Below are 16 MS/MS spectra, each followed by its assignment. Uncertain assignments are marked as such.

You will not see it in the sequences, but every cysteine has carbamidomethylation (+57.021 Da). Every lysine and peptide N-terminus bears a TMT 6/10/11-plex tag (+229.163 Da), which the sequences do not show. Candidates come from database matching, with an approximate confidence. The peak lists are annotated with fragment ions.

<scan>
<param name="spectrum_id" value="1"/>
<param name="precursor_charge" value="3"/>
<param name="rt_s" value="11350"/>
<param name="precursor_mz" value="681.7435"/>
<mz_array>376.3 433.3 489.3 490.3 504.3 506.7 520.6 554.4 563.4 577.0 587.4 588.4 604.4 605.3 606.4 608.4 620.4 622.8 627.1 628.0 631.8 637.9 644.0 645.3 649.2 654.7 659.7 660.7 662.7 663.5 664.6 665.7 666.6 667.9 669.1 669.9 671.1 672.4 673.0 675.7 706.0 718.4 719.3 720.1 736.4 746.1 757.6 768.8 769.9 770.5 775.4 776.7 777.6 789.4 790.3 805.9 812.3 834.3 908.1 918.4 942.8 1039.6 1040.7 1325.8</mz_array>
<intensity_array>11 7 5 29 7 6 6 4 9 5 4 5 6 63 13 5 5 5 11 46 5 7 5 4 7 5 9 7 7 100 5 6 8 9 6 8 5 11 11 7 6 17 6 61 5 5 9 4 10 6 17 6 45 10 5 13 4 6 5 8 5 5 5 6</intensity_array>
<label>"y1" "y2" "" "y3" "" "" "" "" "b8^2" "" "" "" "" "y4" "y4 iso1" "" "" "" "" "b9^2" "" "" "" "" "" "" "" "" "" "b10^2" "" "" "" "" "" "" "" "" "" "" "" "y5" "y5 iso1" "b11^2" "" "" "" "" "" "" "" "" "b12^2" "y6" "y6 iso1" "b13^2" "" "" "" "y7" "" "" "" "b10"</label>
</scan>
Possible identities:
  DRLLLATIEAIN[Deamidated]GGK - 99%
Mods: deamidation on N12
Mass error: -2.7 ppm
Protein's organism: Rattus norvegicus

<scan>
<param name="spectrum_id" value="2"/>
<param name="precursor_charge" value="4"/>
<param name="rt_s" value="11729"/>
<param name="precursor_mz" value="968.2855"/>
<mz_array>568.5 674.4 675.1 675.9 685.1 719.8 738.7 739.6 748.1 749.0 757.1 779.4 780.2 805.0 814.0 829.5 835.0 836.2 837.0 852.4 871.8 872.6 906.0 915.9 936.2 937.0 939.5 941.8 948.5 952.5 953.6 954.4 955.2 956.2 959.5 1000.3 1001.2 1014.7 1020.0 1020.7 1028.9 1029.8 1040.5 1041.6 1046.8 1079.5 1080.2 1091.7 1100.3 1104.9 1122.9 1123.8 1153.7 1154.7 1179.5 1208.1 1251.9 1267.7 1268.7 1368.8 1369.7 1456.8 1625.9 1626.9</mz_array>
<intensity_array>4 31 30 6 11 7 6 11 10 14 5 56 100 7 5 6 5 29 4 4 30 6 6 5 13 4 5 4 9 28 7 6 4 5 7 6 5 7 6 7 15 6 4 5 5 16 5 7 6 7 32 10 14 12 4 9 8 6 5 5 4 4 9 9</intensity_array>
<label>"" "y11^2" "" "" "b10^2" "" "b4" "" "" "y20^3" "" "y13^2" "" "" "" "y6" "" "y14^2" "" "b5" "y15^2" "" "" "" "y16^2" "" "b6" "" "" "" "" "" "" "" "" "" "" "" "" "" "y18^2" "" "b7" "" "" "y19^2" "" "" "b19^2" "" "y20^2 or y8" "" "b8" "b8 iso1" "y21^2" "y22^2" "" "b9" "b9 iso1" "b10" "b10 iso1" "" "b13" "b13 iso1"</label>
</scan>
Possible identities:
  LTFFNSTLNTSGLSTQGEALPIPGAHRPGVVTK as its M+1 isotope - 70%
  LTFFNSTLN[Deamidated]TSGLSTQGEALPIPGAHRPGVVTK - 10%
  LTFFNSTLNTSGLSTQ[Deamidated]GEALPIPGAHRPGVVTK - 5%
  anything else - 15%

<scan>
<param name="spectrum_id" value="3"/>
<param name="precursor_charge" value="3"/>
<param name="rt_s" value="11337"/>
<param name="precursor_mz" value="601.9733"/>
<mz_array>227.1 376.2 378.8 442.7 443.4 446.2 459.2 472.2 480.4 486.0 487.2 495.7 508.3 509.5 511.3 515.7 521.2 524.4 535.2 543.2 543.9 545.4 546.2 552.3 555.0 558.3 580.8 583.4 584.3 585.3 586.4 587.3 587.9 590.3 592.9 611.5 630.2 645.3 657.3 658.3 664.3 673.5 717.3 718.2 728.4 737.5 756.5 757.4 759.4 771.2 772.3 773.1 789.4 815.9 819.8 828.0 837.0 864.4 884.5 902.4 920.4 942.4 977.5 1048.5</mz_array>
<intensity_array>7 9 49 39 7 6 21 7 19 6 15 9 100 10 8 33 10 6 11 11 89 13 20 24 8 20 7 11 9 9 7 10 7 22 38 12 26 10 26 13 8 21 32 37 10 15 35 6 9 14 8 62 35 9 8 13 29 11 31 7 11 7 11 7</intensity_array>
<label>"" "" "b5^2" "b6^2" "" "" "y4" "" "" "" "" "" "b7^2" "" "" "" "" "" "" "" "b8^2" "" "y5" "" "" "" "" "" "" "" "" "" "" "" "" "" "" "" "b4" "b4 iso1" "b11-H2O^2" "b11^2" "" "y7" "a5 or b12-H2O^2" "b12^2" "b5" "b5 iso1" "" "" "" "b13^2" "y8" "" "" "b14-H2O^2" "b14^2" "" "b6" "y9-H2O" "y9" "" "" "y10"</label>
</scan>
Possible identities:
  ENALVQMADGSQAQL - 99%
Mods: only the fixed ones
Mass error: -3.0 ppm
Protein's organism: Rattus norvegicus
Specificity: one end was not made by the enzyme

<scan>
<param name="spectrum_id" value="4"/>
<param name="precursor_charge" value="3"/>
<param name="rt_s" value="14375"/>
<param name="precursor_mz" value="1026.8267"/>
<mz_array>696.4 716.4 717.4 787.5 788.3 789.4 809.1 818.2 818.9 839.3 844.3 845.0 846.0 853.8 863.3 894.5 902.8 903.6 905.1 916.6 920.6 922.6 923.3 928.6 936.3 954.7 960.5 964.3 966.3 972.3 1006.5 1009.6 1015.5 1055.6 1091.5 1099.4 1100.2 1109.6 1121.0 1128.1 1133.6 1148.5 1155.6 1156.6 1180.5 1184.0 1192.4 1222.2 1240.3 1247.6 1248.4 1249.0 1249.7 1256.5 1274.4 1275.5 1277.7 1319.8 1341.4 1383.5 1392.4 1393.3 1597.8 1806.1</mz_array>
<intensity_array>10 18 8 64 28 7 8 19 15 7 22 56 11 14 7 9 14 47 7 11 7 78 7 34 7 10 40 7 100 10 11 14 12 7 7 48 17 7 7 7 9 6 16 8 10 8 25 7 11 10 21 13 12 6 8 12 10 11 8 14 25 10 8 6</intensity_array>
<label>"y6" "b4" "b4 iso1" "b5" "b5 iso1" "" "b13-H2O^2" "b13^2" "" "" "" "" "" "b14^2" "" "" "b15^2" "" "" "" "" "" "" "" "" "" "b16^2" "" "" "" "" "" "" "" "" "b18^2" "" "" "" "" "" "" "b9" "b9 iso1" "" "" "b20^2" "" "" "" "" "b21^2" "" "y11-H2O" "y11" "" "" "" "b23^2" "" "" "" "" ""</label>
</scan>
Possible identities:
  INCVAPGTIYSQTAVDNYGELGQTMF - 60%
  anything else - 40%

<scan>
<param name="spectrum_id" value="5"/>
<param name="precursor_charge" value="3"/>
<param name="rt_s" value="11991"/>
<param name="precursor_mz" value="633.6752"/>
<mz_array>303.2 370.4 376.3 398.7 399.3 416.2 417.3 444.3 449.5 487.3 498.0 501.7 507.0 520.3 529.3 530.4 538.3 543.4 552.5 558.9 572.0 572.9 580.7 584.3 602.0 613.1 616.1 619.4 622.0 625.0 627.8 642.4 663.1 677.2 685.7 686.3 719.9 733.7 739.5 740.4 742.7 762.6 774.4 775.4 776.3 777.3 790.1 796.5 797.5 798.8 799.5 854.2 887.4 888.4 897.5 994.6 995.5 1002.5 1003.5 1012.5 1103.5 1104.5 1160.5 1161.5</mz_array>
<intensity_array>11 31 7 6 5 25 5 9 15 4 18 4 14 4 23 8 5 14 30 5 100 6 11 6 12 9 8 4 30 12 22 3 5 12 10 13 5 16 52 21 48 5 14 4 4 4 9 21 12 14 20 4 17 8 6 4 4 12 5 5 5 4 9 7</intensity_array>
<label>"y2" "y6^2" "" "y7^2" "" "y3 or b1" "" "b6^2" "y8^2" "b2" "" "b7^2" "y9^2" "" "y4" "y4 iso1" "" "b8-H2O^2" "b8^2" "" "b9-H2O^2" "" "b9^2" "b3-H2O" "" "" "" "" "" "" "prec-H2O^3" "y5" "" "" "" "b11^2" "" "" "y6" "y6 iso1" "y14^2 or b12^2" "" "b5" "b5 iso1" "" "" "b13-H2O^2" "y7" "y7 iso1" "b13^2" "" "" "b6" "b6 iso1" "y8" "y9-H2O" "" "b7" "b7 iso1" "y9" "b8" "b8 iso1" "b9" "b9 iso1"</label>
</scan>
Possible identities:
  WADDGLDTGPILLQR - 99%
Mods: only the fixed ones
Mass error: -3.3 ppm
Specificity: one end was not made by the enzyme

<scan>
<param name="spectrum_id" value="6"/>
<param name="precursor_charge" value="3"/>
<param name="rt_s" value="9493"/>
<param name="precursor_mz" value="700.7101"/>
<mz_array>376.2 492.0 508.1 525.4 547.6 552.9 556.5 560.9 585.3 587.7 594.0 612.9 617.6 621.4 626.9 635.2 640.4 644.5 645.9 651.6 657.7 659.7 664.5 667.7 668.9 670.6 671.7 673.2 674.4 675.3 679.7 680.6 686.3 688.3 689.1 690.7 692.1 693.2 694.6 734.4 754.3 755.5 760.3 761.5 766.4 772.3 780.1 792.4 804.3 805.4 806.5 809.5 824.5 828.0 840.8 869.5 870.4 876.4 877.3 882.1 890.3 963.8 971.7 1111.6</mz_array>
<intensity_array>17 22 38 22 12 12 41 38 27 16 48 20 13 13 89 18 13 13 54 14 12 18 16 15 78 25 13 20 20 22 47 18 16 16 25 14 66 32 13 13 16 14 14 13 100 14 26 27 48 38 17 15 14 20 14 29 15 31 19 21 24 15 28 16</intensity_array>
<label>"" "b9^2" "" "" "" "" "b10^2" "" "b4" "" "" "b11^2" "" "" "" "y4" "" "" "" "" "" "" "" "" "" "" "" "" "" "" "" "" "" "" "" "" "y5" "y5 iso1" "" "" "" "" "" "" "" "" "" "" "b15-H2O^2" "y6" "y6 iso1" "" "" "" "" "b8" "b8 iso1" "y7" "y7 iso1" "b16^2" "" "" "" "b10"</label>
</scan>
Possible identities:
  QGVALGGGLELALGCHYR - 99%
Mods: only the fixed ones
Mass error: -3.1 ppm
Protein's organism: Rattus norvegicus
Specificity: one end was not made by the enzyme

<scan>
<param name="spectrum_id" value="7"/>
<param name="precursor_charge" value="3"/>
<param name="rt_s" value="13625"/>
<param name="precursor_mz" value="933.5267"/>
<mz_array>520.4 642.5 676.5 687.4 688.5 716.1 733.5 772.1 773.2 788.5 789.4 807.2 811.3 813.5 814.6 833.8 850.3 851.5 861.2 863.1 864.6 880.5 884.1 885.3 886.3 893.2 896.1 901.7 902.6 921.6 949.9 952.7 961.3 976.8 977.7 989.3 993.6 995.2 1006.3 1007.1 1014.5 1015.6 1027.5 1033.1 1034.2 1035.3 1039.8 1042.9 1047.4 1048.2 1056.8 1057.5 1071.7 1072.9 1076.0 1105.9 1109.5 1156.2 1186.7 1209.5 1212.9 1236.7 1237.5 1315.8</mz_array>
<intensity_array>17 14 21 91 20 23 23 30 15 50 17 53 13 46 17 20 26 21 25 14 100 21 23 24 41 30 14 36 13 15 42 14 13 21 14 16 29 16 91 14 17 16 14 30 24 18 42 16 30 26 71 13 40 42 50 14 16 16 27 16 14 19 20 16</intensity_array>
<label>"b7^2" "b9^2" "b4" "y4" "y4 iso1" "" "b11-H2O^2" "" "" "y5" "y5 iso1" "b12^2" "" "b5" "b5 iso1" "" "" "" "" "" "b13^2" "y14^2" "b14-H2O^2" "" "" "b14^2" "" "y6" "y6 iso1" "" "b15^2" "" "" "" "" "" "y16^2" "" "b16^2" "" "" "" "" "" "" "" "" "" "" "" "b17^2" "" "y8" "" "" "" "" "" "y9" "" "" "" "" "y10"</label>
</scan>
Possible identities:
  SIFVHPEPFSIEN[Deamidated]GLLTPTLK - 98%
Mods: deamidation on N13
Mass error: -3.2 ppm
Protein's organism: Rattus norvegicus

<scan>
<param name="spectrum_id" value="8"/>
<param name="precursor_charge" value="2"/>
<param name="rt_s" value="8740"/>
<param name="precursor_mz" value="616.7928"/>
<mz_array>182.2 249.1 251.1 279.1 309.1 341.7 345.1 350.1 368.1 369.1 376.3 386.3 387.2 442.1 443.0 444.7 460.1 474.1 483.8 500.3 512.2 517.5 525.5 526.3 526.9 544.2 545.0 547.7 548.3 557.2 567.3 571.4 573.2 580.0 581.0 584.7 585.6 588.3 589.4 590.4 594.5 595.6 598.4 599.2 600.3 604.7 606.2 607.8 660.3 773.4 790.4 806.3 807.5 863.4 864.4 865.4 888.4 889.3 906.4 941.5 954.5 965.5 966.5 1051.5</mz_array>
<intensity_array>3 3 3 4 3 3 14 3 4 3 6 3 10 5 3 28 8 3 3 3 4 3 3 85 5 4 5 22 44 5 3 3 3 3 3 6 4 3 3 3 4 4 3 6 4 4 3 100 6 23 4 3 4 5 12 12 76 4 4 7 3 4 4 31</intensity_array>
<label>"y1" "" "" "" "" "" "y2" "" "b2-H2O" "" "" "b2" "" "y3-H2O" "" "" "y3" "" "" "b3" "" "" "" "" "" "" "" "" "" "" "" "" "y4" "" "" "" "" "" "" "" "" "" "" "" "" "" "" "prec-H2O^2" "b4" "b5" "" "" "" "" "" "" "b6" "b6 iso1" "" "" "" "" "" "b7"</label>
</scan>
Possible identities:
  GVNCIDYY - 99%
Mods: only the fixed ones
Mass error: -2.9 ppm
Protein's organism: Rattus norvegicus
Specificity: one end was not made by the enzyme

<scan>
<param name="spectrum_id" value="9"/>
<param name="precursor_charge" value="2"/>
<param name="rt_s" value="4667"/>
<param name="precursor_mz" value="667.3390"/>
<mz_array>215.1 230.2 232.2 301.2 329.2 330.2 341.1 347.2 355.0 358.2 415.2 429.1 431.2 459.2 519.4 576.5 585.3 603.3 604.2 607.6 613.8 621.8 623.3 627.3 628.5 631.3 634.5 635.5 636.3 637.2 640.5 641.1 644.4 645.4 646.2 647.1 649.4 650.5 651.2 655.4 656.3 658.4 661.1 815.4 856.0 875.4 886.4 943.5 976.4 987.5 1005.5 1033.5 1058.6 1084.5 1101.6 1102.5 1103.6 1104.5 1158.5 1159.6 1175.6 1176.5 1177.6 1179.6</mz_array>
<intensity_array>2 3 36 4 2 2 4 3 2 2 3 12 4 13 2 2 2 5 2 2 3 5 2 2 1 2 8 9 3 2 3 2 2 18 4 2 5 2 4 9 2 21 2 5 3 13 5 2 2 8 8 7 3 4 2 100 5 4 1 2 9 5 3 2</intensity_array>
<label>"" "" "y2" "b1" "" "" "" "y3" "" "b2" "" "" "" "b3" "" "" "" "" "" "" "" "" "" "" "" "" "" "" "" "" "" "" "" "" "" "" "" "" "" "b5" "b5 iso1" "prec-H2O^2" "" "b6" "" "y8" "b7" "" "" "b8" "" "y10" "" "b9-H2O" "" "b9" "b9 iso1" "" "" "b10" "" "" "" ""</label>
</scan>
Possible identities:
  AGTPVCATN[Deamidated]GR - 99%
Mods: deamidation on N9
Mass error: -1.8 ppm
Protein's organism: Rattus norvegicus

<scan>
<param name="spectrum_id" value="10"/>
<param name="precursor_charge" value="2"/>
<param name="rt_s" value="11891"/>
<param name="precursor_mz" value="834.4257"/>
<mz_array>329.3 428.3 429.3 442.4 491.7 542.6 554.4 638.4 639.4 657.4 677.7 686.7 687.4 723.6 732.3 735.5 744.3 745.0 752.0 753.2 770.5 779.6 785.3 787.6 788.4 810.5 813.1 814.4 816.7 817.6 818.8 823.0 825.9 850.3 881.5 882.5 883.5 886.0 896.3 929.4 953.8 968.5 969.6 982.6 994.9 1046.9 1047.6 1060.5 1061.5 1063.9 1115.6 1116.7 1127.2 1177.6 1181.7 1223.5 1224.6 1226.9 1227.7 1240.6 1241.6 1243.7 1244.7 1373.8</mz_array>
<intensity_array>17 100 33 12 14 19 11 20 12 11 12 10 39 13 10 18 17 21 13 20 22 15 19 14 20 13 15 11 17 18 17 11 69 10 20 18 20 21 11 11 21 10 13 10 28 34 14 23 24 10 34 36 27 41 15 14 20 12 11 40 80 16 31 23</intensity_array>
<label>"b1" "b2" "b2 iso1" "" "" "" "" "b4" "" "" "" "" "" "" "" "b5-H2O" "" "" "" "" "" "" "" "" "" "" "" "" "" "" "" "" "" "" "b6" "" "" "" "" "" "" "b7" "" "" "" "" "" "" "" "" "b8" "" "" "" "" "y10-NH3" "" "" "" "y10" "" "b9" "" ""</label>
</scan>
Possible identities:
  VVPLDQSFQENY - 99%
Mods: only the fixed ones
Mass error: -2.2 ppm
Protein's organism: Rattus norvegicus
Specificity: one end was not made by the enzyme

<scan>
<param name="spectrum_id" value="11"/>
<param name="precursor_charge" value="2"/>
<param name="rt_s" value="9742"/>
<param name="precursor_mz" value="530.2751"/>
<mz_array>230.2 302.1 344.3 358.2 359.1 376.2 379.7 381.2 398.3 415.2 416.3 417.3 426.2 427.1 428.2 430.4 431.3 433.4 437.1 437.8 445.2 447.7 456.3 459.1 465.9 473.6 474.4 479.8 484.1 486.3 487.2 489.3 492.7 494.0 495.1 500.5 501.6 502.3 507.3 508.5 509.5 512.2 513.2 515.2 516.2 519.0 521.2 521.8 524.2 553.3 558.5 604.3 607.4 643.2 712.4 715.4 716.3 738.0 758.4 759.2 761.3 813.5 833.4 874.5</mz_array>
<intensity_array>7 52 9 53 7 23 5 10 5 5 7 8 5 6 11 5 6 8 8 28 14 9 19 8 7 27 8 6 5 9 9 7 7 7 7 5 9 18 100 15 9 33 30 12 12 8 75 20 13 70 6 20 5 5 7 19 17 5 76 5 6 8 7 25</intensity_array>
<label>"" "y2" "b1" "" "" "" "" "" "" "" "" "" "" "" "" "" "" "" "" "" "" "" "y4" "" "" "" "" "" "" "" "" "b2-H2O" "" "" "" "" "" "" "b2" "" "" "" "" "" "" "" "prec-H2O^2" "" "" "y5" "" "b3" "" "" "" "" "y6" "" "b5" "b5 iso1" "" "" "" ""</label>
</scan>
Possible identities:
  NYPPGPW - 95%
Mods: only the fixed ones
Mass error: -3.0 ppm
Specificity: one end was not made by the enzyme

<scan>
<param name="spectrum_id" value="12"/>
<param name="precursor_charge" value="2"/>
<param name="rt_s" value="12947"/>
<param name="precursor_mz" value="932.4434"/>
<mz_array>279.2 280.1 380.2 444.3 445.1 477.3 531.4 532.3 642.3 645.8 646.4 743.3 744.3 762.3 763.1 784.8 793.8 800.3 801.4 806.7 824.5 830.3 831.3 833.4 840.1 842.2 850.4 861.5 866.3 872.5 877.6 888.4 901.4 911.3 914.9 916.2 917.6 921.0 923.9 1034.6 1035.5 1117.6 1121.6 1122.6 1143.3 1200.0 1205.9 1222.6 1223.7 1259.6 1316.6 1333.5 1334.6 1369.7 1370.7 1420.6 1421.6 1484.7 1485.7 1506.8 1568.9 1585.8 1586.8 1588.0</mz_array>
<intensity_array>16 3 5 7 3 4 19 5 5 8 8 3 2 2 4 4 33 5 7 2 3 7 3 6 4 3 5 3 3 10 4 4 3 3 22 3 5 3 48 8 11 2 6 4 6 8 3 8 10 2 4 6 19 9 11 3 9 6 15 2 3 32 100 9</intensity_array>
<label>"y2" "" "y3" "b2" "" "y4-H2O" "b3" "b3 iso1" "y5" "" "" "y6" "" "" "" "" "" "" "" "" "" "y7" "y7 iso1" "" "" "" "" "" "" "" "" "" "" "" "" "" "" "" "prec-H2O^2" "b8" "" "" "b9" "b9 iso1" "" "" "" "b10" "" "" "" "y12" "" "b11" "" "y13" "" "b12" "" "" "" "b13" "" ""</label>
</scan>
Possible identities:
  TLSPGDSFSTFDTPY - 99%
Mods: only the fixed ones
Mass error: -2.9 ppm
Protein's organism: Rattus norvegicus
Specificity: one end was not made by the enzyme

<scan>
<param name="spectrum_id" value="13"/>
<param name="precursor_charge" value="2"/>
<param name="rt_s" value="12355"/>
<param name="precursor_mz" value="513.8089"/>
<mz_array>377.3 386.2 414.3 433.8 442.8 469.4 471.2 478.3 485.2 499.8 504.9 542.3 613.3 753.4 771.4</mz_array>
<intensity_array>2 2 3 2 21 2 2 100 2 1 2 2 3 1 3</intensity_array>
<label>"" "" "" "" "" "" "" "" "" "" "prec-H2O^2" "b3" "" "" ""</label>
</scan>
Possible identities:
  LAQALQGP - 65%
  anything else - 35%

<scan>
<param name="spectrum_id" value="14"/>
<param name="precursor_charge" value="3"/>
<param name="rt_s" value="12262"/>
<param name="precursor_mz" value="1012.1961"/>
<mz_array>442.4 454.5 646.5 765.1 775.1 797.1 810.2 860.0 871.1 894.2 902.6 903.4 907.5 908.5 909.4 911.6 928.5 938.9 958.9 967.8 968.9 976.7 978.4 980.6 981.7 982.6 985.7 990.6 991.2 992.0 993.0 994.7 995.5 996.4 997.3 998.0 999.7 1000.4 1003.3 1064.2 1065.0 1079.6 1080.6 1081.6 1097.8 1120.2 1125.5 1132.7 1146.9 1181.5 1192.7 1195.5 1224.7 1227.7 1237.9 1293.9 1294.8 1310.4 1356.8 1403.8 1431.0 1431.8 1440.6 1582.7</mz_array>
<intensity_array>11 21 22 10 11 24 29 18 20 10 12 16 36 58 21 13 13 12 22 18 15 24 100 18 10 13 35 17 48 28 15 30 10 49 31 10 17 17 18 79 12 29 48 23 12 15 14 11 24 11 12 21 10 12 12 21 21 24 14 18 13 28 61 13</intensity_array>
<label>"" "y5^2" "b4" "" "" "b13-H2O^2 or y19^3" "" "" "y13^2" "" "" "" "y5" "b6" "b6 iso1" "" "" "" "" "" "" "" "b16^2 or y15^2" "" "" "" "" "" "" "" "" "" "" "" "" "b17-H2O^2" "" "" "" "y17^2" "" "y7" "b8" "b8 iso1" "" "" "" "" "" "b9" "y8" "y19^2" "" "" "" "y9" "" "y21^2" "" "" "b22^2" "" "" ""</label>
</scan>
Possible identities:
  SVTEFN[Deamidated]GDTITNTMTLGDIVYKR - 98%
Mods: deamidation on N6
Mass error: -2.3 ppm
Protein's organism: Rattus norvegicus

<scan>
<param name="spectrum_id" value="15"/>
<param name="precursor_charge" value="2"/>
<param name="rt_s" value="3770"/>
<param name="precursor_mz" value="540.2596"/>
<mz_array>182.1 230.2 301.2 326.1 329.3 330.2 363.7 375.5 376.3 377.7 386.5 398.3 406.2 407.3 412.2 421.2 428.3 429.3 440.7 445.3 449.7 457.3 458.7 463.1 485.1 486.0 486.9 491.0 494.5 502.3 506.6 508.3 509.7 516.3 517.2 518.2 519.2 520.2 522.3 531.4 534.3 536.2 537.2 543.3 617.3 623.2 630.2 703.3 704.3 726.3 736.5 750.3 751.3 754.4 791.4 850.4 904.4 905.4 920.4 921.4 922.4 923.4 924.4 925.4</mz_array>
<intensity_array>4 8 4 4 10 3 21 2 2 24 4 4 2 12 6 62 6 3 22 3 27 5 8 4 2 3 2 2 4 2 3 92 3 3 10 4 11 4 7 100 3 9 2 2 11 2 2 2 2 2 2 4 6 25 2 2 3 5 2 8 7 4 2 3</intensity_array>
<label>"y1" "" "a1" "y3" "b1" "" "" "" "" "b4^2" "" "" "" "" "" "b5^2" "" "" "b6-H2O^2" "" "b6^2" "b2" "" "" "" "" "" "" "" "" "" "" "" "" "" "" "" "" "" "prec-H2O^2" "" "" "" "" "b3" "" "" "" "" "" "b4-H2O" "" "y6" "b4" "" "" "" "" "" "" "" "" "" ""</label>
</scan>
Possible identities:
  VQCHSGY - 98%
Mods: only the fixed ones
Mass error: -2.1 ppm
Protein's organism: Rattus norvegicus
Specificity: one end was not made by the enzyme

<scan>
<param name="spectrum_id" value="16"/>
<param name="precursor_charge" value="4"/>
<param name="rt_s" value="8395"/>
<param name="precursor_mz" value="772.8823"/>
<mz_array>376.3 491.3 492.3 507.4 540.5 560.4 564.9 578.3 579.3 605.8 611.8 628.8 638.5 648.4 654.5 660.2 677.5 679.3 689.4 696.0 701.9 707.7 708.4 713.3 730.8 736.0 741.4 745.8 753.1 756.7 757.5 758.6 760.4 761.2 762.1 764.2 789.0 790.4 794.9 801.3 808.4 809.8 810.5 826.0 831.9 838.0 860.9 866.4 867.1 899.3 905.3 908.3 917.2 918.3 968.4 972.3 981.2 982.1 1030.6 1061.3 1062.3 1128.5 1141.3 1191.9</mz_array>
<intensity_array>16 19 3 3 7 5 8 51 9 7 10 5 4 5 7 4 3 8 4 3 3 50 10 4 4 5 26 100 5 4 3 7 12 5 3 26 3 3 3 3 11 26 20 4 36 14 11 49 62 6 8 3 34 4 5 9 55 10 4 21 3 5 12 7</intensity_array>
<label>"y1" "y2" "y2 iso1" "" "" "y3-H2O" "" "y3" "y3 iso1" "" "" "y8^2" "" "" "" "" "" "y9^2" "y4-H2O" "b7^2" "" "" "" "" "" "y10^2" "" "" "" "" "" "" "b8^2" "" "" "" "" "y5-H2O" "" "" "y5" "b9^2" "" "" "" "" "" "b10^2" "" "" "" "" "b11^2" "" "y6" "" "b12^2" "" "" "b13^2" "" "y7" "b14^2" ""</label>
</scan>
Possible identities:
  YYAEKYNEVLTQCCTESDK - 99%
Mods: only the fixed ones
Mass error: -4.4 ppm
Protein's organism: Rattus norvegicus
Specificity: one end was not made by the enzyme

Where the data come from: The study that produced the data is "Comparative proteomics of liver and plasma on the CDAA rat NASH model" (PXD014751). This one is from Rattus norvegicus. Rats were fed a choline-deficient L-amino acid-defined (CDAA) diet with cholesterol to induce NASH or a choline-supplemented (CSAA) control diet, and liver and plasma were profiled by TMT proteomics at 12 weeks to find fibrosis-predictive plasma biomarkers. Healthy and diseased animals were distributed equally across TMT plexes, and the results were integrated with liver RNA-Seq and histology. Experimental condition: strain: Han Wistar (RjHan:WI); time: 12 weeks on diet; diet: CDAA and CSAA animals mixed in one TMT plex. Enzyme used for proteolysis: trypsin. Fragment spectra were generated by CID and measured on Orbitrap Fusion Lumos. Expect fragment mass errors of up to 0.5 m/z.